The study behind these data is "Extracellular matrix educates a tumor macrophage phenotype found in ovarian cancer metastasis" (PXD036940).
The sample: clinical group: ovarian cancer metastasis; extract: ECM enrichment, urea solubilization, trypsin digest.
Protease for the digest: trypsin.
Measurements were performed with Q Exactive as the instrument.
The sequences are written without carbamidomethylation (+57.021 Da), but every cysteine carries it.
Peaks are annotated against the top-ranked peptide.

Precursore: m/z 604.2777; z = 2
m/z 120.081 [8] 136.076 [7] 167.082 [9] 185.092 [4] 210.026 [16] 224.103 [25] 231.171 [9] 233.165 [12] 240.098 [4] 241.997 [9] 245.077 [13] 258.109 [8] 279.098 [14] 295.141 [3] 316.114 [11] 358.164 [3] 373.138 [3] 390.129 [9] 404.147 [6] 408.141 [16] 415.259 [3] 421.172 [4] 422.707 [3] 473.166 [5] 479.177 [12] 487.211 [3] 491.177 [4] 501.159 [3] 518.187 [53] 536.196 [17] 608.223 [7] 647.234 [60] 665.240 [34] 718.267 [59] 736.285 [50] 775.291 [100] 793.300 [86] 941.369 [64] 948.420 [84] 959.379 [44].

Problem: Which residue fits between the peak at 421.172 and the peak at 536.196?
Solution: The gap is 115.024, which matches aspartate (D), residue mass 115.027.

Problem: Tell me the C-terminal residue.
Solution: Valine (V)

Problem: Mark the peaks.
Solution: 231.171 y2 +IV; 415.259 y4 +PS; 258.109 b2 +QE; 421.172 b3 +Y; 536.196 b4 +D; 665.240 b5 +E; 736.285 b6 +A; 793.300 b7 +G; 240.098 b2-H2O; 404.147 b3-NH3; 518.187 b4-H2O; 647.234 b5-H2O; 718.267 b6-H2O; 775.291 b7-H2O; 959.379 b9-H2O; 167.082 internal PS-H2O; 185.092 internal PS; 245.077 internal DE; 279.098 internal YD; 316.114 internal DEA; 373.138 internal DEAG; 390.129 internal EYD-H2O; 408.141 internal EYD; 479.177 internal YDEA; 136.076 Imm-Y

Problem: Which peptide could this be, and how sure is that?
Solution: QEYDEAGPSIV
Posterior probability: 0.99